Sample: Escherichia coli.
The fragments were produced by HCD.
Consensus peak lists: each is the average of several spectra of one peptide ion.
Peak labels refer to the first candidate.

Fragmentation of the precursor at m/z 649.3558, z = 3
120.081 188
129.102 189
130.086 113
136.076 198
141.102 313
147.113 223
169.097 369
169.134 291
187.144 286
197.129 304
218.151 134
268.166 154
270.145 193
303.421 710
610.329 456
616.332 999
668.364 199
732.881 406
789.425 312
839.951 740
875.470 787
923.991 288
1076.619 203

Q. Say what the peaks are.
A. 147.113: y1; 218.151: y2; 1076.619: y9; 668.364: y11(2+); 732.881: y12(2+); 789.425: y13(2+); 839.951: y14(2+); 875.470: y15(2+); 923.991: y16(2+); 616.332: y16(3+); 197.129: b2; 268.166: b3; 129.102: y1-18; 130.086: y1-17; 169.134: a2; 141.102: internal-PA-28; 169.097: internal-PA; 270.145: internal-PAT; 136.076: immonium Y

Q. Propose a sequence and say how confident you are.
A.
  VPATLEQMYANIRQLAK | 0.99